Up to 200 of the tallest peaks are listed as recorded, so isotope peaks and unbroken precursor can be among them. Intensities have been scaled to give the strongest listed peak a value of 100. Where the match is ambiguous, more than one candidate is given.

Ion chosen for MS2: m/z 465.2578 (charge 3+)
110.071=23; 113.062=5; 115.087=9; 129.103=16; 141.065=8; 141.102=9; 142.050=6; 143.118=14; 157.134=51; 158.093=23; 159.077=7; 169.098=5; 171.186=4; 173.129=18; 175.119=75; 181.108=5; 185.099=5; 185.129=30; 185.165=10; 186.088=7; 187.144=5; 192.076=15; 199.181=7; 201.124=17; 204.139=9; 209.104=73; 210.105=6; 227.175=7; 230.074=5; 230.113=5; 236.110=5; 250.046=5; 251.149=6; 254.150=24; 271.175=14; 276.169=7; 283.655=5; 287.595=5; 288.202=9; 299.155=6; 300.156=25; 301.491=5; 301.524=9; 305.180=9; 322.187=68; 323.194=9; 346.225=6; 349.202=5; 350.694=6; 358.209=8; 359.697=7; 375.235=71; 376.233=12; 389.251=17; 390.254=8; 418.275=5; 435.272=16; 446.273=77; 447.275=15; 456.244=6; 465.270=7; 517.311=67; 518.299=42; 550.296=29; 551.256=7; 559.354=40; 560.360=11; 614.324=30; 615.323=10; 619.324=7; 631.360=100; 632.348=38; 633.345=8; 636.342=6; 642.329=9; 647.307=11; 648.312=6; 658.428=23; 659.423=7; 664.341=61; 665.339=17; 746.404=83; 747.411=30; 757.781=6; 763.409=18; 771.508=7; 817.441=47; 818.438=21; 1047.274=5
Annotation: y1+ = 175.119 | y2+ = 288.202 | y3+ = 375.235 | y4+ = 446.273 | y5+ = 517.311 | b2+ = 209.104 | b3+ = 322.187 | b4+ = 435.272 | b5+ = 550.296 | b6+ = 664.341 | b7+ = 763.409 | y1-NH3+ = 158.093 | y2-NH3+ = 271.175 | y3-NH3+ = 358.209 | y6-NH3+ = 614.324 | a2+ = 181.108 | a6+ = 636.342 | internal-AS-H2O = 141.065 | internal-AS = 159.077 | internal-SL-CO = 173.129 | internal-NA = 186.088 | internal-LL-CO = 199.181 | internal-SL = 201.124 | internal-LL = 227.175 | internal-AAS = 230.113 | internal-HL = 251.149 | internal-LLDN = 456.244 | imm. H = 110.071 | b2+ iso1 = 210.105 | y4+ iso1 = 447.275 | y6-NH3+ iso1 = 615.323 | b6+ iso1 = 665.339
Call: AHLLDNVNAASLR, high
Formula: C59H100N20O19; Calculated monoisotopic mass: 1392.7474 Da; Precursor error: +3.0 ppm; Share of listed intensity explained: 48%; Backbone bonds with an ion: 11 of 12; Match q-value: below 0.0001; Precursor neutral mass: 1392.752 Da; Stretches of unproven order: A1-H2

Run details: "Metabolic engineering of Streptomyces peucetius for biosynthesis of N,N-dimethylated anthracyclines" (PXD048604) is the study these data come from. The origin of the sample is Streptomyces peucetius subsp. caesius. The protease here was trypsin. Instrument: Q Exactive HF (fragmentation by HCD).